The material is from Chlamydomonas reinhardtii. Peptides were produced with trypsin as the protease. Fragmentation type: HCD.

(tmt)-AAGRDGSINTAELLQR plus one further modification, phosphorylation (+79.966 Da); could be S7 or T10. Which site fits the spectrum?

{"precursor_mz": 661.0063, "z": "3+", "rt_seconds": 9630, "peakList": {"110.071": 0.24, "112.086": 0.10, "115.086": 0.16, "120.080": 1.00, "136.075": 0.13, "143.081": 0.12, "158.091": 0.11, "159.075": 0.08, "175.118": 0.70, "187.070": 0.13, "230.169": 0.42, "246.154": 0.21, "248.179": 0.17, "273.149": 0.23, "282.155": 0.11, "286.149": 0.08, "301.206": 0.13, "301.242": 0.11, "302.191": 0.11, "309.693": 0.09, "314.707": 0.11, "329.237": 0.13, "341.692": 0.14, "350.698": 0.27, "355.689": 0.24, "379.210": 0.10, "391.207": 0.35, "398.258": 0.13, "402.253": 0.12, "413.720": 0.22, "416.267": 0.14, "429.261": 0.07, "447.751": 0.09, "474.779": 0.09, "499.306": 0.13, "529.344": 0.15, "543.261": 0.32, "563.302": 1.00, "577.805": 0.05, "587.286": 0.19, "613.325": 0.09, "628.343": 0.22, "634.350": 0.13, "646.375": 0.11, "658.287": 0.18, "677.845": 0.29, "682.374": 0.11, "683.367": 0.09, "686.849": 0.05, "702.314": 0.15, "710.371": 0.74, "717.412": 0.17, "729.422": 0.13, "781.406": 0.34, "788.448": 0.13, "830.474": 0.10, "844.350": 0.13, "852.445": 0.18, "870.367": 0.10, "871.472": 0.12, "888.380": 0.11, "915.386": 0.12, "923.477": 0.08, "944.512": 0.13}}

Ion(s) y7 at 830.474 and y8 at 944.512: match for S7, no match for T10. The site is S7, and the peptide is written (tmt)-AAGRDGS(ph)INTAELLQR.

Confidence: firm, 99%
Annotated peaks: y1 (175.118) | y4 (529.344) | y6 (729.422) | y7 (830.474) | y8 (944.512) | b1 (301.206) | b3 (429.261) | b5^2 (350.698) | b6^2 (379.210) | y1-17 (158.091) | y2-17 (286.149) | b5-18 (682.374) | b5-17 (683.367) | b5-18^2 (341.692) | b7-98^2 (413.720) | b10-98^2 (577.805) | b11-98^2 (613.325) | b12-98^2 (677.845) | precursor-98^3 (628.343) | R-17 immonium (112.086) | intact tag (230.169)